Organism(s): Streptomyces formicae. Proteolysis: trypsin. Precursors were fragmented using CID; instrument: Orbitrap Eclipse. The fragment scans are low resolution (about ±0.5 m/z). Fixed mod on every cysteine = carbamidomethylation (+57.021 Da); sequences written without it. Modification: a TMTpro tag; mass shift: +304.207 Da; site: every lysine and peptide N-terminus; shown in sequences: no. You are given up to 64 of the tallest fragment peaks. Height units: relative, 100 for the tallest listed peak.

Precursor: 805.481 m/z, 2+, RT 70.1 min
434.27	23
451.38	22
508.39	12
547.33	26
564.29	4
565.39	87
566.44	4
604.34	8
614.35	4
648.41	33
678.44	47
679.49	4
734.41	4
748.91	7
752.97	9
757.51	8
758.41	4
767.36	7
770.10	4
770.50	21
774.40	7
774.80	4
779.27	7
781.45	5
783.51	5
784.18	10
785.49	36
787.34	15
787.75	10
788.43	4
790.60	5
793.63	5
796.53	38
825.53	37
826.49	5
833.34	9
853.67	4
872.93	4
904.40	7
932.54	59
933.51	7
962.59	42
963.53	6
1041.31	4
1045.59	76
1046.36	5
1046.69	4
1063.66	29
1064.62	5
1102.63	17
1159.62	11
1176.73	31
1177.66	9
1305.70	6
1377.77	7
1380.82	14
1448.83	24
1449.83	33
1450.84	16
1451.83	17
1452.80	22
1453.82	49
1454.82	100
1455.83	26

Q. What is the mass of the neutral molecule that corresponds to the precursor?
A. Computed: 1608.947 Da. Method: (m/z − 1.00728) × 2.

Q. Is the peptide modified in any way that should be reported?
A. No, nothing to report.

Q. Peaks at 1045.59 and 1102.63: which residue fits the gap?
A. The observed gap, 57.04, agrees with the residue mass of glycine (G), 57.02.

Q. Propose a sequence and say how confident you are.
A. ELTHFIGGK - almost certain

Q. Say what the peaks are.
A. {"b1": 434.27, "y1": 451.38, "y2": 508.39, "b2": 547.33, "y3": 565.39, "y3 iso1": 566.44, "b3": 648.41, "y4": 678.44, "y4 iso1": 679.49, "a4": 757.51, "b4-H2O": 767.36, "b4": 785.49, "p-H2O++": 796.53, "y5": 825.53, "y5 iso1": 826.49, "b5": 932.54, "b5 iso1": 933.51, "y6": 962.59, "y6 iso1": 963.53, "b6": 1045.59, "y7": 1063.66, "y7 iso1": 1064.62, "b7": 1102.63, "b8": 1159.62, "y8": 1176.73, "y8 iso1": 1177.66}

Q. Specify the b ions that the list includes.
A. b1, b2, b3, b4, b5, b6, b7 and b8.